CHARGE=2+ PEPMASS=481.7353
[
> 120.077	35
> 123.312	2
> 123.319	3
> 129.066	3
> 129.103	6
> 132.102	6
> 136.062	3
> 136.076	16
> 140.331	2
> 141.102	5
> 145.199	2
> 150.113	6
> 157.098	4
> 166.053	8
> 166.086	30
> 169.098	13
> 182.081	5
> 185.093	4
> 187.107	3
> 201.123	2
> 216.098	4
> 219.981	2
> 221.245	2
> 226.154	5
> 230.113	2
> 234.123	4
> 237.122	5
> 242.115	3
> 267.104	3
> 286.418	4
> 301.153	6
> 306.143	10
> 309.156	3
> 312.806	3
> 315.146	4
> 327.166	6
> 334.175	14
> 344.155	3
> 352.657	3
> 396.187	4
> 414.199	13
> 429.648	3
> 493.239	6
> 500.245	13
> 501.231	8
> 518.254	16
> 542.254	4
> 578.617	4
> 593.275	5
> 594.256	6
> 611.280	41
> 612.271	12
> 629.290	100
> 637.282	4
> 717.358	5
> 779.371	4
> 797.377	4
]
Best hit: SPTQSQPAF
Reliability: almost certain
Also possible: none
Formula: C42H63N11O15 | Theoretical neutral mass: 961.4505 Da | Backbone bonds with an ion: 6 of 8 | Protein match: Coiled-coil domain-containing protein 14 (CCDC14, Q49A88) | Protein's organism: Homo sapiens | Observed mass: 961.456 Da
Fragment ions:
- 141.102: int PA-28
- 157.098: a2
- 166.086: y1
- 169.098: int PA
- 185.093: b2
- 216.098: int QS
- 230.113: int TQ
- 237.122: y2
- 309.156: int PTQ-18
- 327.166: int PTQ
- 334.175: y3
- 344.155: int QSQ
- 396.187: b4-18
- 414.199: b4
- 501.231: b5
- 542.254: int PTQSQ
- 611.280: b6-18
- 612.271: b6-17
- 629.290: b6
- 779.371: b8-18
- 797.377: b8

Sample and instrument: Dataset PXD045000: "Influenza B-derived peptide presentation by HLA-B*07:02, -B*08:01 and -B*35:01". Sample: Homo sapiens. Recorded for this sample: strain: C1R.B*35:01; material: B-lymphoblastoid cells; genotype: transfected with HLA-B*35:01; treatment: uninfected; extract: HLA class I peptides immunopurified with W6/32 antibody; fraction: pool 9. Note that the peptides were measured with no protease digestion. Acquired on Q Exactive.